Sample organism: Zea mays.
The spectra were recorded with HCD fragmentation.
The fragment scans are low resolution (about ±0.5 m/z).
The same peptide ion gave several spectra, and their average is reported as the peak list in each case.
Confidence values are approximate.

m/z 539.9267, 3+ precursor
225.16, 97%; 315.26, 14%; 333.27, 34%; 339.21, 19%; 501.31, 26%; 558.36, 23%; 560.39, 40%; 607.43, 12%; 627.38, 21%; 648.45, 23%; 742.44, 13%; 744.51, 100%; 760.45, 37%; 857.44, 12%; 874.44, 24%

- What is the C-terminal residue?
  K (lysine).

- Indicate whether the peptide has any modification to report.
  No, there is none to report.

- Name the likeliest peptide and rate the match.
  SHLYGSDNPSLNWK
Reliability: near certain

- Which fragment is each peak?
  y2 (333.27); y4 (560.39); y6 (744.51); b2 (225.16); b4 (501.31); b5 (558.36); b7 (760.45); b8 (874.44); y2-H2O (315.26); b6-H2O (627.38); b7-H2O (742.44); b8-NH3 (857.44)

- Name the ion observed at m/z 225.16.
  The m/z 225.16 peak is b2, meaning the first 2 residues (SH), charge 1+.

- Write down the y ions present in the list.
  y2, y4 and y6.